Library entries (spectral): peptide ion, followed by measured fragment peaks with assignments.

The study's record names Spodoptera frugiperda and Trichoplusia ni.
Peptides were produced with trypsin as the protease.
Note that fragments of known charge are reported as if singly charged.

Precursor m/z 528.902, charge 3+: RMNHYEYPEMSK
[539.250:999] (b4)
[831.357:760] (b6)
[136.076:555] (Imm-Y)
[994.426:540] (b7)
[591.282:490] (y5)
[511.254:358]
[402.191:346] (b3)
[1220.516:286] (b9)
[754.346:227] (y6)
[883.384:223] (y7)
[227.102:217] (int PE)
[511.258:179] (a4)
[412.180:173]
[129.102:152] (y1-H2O)
[147.114:137] (y1)
[365.185:136] (y3)
[702.314:133] (b5)
[234.145:132] (y2)
[272.125:121]
[178.234:105]
[1567.677:105]
[341.145:101]
[359.156:95]
[440.214:92]
[501.268:91]
[430.195:90]
[130.086:83] (y1-NH3)
[483.716:77]
[522.225:69] (b4-NH3)
[244.130:61]
[293.116:60] (int YE)
[199.108:45] (int PE-CO)
[358.144:45] (int PEM)
[331.162:45]
[265.120:44] (int YE-CO)
[1046.452:42] (y8)
[390.169:42] (int EYP)
[442.231:42]
[483.257:40]
[702.324:40]
[313.151:39]
[458.225:35]
[596.769:35]
[235.144:35]
[384.186:34] (b3-H2O)
[570.298:33]
[793.409:31]
[862.408:31]
[385.171:30] (b3-NH3)
[261.124:30] (b4-H2O²⁺)
[865.363:29]
[573.270:29] (y5-H2O)
[402.686:29]
[261.618:29] (b4-NH3²⁺)
[136.065:29] (b2-NH3²⁺)
[173.092:28]
[201.087:28]
[258.146:28]
[1047.478:28]
[729.831:27]
[216.134:27] (y2-H2O)
[1220.544:26]
[323.138:24]
[651.790:24]
Probability correct: 99%